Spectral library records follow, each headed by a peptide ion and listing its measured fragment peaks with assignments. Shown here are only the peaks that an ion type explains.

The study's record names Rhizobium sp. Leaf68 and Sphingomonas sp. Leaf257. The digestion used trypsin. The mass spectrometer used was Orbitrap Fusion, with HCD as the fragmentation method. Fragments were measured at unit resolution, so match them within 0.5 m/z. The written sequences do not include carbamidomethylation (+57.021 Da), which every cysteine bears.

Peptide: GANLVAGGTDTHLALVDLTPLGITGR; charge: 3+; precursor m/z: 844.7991
713.5|1000 y7, 1039.8|539 y21²⁺, 356.2|459 b4, 243.1|425 b3, 328.2|365 a4,
714.5|301 y7 iso1, 814.5|291 y8, 1042.7|264 y10, 455.3|218 b5, 1004.3|208 y20²⁺,
427.3|187 a5, 438.3|187 b5-NH3, 1089.3|178 y22²⁺, 927.6|172 y9, 503.4|160 y5,
509.3|120 b6-NH3, 526.3|118 b6, 696.5|113 b15²⁺ or y7-NH3, 1030.7|106 y21-H2O²⁺, 1043.7|103 y10 iso1,
815.6|99 y8 iso1, 333.2|85 y3, 640.3|77 b8, 228.2|76 b5²⁺
Probability: 0.99

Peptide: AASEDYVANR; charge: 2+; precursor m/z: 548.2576
737.4|1000 y6, 459.3|867 y4, 622.4|770 y5, 360.2|692 y3, 953.5|529 y8,
115.0|445 a2, 143.1|410 b2, 866.4|252 y7, 477.2|169 y8²⁺, 738.4|166 y6 iso1,
136.0|163 imm Y, 623.4|139 y5 iso1, 212.2|134 b3-H2O, 954.5|130 y8 iso1, 230.0|123 b3,
289.1|120 y2, 341.1|112 b4-H2O, 175.1|106 y1, 539.3|83 precursor-H2O²⁺, 460.2|71 y4 iso1,
468.3|68 y8-H2O²⁺, 867.4|65 y7 iso1, 456.1|59 b5-H2O, 343.2|57 y3-NH3, 361.2|57 y3 iso1
Probability: 0.99

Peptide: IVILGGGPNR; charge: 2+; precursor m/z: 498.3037
557.3|1000 y6, 213.2|754 b2, 670.4|617 y7, 185.1|577 a2, 783.5|548 y8,
326.3|263 b3, 558.2|115 y6 iso1, 671.4|85 y7 iso1, 784.5|84 y8 iso1, 443.3|58 y4,
540.3|50 y6-NH3, 175.1|45 y1, 335.7|41 y7²⁺, 882.5|37 y9, 386.3|35 y3,
369.2|28 y3-NH3
Probability: 0.99

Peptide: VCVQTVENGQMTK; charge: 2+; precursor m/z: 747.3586
260.0|1000 b2, 232.2|417 a2, 807.3|311 y7, 1007.5|258 y9, 1008.5|209 y9 iso1,
906.4|203 y8, 359.2|181 b3, 808.5|167 y7 iso1, 559.3|159 y10-H2O²⁺, 379.2|133 y3,
678.3|119 y6, 564.4|118 y5, 1118.6|110 y10-NH3, 907.5|105 y8 iso1, 487.4|102 b4,
570.3|97 b5-H2O, 248.1|94 y2
Probability: 0.99